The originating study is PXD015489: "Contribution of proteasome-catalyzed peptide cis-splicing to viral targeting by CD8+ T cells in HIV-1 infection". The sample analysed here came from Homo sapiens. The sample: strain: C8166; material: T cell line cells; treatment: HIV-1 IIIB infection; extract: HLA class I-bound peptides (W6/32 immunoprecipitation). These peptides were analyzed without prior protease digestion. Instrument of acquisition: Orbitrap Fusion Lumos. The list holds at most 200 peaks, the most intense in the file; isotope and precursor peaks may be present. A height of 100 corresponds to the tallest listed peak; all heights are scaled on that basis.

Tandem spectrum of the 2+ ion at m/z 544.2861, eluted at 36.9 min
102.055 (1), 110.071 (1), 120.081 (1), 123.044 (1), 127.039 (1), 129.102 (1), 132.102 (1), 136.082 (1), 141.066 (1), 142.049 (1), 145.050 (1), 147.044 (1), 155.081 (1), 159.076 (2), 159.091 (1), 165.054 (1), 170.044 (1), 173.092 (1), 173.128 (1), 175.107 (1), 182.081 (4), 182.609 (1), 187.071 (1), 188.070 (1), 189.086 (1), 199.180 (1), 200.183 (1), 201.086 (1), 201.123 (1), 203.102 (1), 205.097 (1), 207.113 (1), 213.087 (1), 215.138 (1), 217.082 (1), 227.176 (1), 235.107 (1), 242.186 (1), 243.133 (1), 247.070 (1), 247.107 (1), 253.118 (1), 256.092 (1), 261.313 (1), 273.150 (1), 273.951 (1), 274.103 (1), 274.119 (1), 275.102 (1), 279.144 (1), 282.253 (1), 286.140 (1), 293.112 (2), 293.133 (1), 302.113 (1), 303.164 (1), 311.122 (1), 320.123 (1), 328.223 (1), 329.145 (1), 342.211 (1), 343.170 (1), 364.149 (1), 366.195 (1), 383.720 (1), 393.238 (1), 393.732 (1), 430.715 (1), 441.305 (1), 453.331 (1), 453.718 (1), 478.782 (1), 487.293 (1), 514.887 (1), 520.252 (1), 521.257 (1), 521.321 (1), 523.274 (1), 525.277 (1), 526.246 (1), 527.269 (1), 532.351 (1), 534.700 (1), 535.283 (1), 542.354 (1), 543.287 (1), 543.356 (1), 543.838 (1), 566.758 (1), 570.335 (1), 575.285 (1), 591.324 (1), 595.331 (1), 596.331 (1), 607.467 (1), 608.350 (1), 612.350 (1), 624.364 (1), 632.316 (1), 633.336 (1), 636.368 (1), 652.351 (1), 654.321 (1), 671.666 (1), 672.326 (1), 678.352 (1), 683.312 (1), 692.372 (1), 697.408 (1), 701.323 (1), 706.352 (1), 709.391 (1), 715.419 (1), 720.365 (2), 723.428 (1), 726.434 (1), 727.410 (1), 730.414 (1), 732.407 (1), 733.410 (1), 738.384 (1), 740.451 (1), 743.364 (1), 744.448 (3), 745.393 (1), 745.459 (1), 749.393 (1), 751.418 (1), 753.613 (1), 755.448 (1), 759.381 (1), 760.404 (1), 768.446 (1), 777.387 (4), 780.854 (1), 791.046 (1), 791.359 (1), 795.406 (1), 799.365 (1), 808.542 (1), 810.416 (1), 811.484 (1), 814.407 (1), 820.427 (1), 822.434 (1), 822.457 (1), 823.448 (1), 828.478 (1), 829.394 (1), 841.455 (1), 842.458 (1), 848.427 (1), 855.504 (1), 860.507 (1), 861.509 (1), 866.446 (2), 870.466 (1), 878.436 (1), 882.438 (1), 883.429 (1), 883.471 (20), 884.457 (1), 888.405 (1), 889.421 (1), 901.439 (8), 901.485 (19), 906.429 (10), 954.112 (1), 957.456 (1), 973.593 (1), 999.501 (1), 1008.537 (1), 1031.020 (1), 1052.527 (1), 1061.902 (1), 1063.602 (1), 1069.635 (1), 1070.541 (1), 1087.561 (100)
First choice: ADRLRGVDW
Probability correct: 0.90
Other candidates: n/a
Mods: none; Molecular formula: C47H74N16O14; Explained intensity: 69%; Cleavages seen: 6 of 8; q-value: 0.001; Precursor neutral mass: 1086.558 Da; Order not fixed by the main ion series: A1-D2, G6-V7
Peak identities: 1087.56 = parent, 883.47 = b8, 901.49 = y7, 866.45 = b8-NH3, 159.08 = a2, 187.07 = b2, 751.42 = b7-NH3, 320.12 = y2, 612.35 = b5, 768.45 = b7, 205.10 = y1, 159.09 = W immonium, 535.28 = parent-H2O++, 740.45 = a7, 595.33 = b5-NH3, 745.39 = y6, 884.46 = y7-NH3, 343.17 = b3, 632.32 = y5, 999.50 = y8-NH3, 302.11 = y2-H2O, 652.35 = b6-NH3, 596.33 = b5-NH3 iso1